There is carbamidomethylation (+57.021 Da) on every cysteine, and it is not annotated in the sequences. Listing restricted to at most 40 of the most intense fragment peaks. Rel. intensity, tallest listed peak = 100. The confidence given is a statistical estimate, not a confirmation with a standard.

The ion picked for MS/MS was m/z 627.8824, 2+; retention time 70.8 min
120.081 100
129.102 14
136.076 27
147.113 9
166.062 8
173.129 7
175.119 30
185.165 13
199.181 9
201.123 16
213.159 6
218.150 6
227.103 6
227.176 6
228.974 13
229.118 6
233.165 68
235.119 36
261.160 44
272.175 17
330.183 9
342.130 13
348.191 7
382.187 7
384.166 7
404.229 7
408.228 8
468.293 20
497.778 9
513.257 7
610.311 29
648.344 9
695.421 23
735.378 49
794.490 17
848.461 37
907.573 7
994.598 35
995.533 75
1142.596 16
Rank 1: LFSLVNIPVPR
Match confidence: 0.99
Other contenders: nothing close
Calculated monoisotopic mass: 1253.7496 Da | Mass error: +0.5 ppm | Explained intensity: 50% | Bonds covered: 7 of 10 | Neutral mass: 1253.750 Da
Matched peaks: 175.12 is y1 | 272.18 is y2 | 468.29 is y4 | 695.42 is y6 | 794.49 is y7 | 907.57 is y8 | 994.60 is y9 | 261.16 is b2 | 348.19 is b3 | 330.18 is b3-H2O | 233.17 is a2 | 173.13 is internal SL-CO | 185.17 is internal LV-CO | 201.12 is internal SL | 213.16 is internal LV | 120.08 is immonium F
Another precursor seems to contribute: IFFLSSWTVR (2+, m/z 628.34): 408.23 is b3 | 648.34 is y5 | 735.38 is y6 | 848.46 is y7 | 995.53 is y8 | 1142.60 is y9

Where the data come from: Experimental condition: organism: Metallosphaera javensis; material: whole cells; treatment: none (host monoculture). Peptides were generated by digestion with trypsin. Acquisition: HCD on Orbitrap Exploris 480.